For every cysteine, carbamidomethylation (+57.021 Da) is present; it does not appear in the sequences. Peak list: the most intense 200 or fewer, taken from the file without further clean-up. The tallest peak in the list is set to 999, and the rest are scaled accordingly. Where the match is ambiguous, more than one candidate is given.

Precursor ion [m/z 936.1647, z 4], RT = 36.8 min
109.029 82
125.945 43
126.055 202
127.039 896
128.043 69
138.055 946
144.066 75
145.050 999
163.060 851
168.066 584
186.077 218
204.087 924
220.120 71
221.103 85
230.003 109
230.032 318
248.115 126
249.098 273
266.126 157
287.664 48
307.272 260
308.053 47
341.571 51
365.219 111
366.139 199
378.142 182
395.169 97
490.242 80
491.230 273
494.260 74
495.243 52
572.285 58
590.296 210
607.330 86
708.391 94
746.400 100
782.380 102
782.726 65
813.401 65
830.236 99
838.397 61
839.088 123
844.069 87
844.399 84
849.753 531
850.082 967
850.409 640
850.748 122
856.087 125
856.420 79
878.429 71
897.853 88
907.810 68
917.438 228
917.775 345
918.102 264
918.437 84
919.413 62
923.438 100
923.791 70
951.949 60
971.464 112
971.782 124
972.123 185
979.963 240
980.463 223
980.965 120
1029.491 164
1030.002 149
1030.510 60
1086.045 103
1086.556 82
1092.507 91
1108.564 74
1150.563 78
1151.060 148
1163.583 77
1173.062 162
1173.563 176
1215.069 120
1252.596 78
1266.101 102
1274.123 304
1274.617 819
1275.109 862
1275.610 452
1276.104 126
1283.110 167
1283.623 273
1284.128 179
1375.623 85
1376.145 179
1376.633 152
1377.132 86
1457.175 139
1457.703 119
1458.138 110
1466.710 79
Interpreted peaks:
- 365.219: y3
- 494.260: y4
- 708.391: y6
- 266.126: b2
- 395.169: b3
- 607.330: b5
- 878.429: b15 2+
- 248.115: b2-H2O
- 249.098: b2-NH3
- 378.142: b3-NH3
- 490.242: b4-H2O
- 491.230: b4-NH3
- 590.296: b5-NH3
- 1108.564: b10-NH3
- 138.055: ox HexNAc fragment
- 144.066: ox HexNAc fragment
- 168.066: ox HexNAc-2H2O
- 186.077: ox HexNAc-H2O
- 204.087: ox HexNAc
- 366.139: ox HexHexNAc
- 923.438: Y2 3+
- 1283.110: Y1 2+
- 1283.623: Y1 2+ iso1
- 1284.128: Y1 2+ iso2
First choice: QHELVGPNLHHYN[+1378.4757]DTLEFAK selected as M+1 [90%]
Mods: an N-glycan of composition HexNAc2Hex6 on N13
Chemical formula: C158H242N32O72
Calculated monoisotopic mass: 3739.6259 Da
Intensity explained: 27%
Cleavages seen: 7 of 19
Neutral mass: 3740.630 Da (M+1 peak)
Order taken from the database: Q1-H2, L4-V5, G6-D14, F18-K20

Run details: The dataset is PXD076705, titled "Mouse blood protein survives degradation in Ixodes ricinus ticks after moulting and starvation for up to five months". Species: Ixodes ricinus. Experimental condition: material: whole tick protein extract (pooled ticks). Protein cleavage by trypsin. Instrument = Q Exactive HF; fragmentation = HCD.